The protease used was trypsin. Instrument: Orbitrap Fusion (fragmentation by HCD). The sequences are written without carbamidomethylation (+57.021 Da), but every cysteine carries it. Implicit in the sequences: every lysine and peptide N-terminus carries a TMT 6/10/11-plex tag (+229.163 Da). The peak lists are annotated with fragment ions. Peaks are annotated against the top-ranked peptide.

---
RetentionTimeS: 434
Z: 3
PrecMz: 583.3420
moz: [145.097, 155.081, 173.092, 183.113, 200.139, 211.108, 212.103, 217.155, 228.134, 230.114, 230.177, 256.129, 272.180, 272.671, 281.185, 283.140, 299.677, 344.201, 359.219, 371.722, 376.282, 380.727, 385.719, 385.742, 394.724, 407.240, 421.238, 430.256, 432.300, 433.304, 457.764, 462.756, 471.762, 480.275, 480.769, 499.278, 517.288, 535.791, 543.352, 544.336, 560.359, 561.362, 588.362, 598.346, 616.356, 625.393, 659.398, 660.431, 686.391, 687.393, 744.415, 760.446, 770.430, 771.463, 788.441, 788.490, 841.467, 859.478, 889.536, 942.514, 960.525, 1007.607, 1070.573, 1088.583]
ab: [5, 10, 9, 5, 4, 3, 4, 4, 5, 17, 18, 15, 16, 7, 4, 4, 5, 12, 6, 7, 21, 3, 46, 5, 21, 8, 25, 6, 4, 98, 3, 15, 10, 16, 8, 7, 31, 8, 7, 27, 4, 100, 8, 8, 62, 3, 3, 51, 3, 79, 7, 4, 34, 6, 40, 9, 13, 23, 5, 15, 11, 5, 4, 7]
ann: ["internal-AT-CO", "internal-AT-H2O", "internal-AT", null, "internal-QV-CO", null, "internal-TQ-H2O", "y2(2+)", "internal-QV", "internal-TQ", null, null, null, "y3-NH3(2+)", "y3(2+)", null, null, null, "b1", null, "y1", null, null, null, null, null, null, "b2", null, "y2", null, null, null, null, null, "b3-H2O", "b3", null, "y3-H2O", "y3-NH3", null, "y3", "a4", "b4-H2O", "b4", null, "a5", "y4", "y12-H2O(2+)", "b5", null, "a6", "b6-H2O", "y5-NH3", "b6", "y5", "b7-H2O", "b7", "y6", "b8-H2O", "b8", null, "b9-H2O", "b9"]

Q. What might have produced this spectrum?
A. EASVATATQVQGK
Assignment confidence: very high